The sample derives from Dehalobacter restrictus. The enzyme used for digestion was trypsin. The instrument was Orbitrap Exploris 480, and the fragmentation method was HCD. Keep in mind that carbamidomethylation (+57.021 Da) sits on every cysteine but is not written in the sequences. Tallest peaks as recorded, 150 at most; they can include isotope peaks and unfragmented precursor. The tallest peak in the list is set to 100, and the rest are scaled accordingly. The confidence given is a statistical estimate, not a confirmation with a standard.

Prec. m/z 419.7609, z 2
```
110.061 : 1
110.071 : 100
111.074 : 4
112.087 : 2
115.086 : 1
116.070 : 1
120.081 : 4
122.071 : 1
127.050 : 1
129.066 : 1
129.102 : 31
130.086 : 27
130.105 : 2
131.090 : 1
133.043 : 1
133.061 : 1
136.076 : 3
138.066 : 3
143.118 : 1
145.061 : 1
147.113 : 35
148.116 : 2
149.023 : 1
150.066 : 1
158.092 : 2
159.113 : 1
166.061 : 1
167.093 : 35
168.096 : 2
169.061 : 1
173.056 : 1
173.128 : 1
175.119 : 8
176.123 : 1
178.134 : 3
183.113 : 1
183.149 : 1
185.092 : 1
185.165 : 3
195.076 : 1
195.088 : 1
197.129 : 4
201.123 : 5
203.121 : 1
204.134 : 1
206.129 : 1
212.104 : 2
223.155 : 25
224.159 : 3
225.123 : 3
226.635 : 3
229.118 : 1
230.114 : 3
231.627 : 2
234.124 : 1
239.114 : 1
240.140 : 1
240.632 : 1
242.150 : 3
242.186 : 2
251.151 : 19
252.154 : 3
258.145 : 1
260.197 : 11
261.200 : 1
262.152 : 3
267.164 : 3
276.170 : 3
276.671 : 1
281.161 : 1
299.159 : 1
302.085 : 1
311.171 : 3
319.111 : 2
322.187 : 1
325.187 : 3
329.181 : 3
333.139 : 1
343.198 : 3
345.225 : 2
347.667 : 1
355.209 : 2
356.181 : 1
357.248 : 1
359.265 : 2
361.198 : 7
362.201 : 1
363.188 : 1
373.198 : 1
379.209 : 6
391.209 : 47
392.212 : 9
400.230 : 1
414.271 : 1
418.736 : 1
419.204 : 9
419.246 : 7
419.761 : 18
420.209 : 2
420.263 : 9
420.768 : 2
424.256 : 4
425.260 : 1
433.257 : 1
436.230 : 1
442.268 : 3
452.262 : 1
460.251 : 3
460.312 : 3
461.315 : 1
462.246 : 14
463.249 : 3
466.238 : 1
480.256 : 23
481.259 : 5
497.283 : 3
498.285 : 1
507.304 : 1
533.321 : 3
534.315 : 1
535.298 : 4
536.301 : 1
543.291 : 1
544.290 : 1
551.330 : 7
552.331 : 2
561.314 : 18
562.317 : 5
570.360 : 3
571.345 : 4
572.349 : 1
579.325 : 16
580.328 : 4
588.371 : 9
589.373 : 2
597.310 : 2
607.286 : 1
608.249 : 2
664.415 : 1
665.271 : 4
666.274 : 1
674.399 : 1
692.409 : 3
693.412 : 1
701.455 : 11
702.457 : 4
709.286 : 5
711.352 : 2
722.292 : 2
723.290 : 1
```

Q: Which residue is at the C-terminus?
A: K, lysine.

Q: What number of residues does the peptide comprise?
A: Residue count: 7.

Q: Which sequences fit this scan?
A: {"HIQTVIK": "99%"}

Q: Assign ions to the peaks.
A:
ion	m/z
H immonium	110.071
H immonium iso1	111.074
y1-H2O+	129.102
y1-NH3+	130.086
y1-H2O+ iso1	130.105
y1-NH3+ iso1	131.090
y1+	147.113
y1+ iso1	148.116
int(TV-CO)	173.128
int(TV-H2O)	183.113
int(TV)	201.123
int(QT-H2O)	212.104
a2+	223.155
a2+ iso1	224.159
int(QT)	230.114
b4-H2O++	231.627
b4++	240.632
int(IQ)	242.150
y2-H2O+	242.186
b2+	251.151
b2+ iso1	252.154
y2+	260.197
y2+ iso1	261.200
b5-H2O++	281.161
int(QTV-H2O)	311.171
int(IQT-H2O)	325.187
int(QTV)	329.181
int(IQT)	343.198
y3+	359.265
b3-H2O+	361.198
b3-H2O+ iso1	362.201
b3+	379.209
precursor++	419.761
precursor++ iso1	420.263
precursor++ iso2	420.768
int(IQTV)	442.268
a4+	452.262
y4+	460.312
y4+ iso1	461.315
b4-H2O+	462.246
b4-H2O+ iso1	463.249
b4+	480.256
b4+ iso1	481.259
a5+	551.330
a5+ iso1	552.331
b5-H2O+	561.314
b5-H2O+ iso1	562.317
y5-H2O+	570.360
y5-NH3+	571.345
y5-NH3+ iso1	572.349
b5+	579.325
b5+ iso1	580.328
y5+	588.371
y5+ iso1	589.373
a6+	664.415
b6-H2O+	674.399
b6+	692.409
b6+ iso1	693.412
y6+	701.455
y6+ iso1	702.457

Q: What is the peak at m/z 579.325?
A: Ion: b5+. m/z: 579.325. Corresponds to the first 5 residues (HIQTV), charge 1+.

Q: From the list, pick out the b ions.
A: b2, b3, b4, b5 and b6.

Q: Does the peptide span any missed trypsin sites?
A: Missed cleavages: none.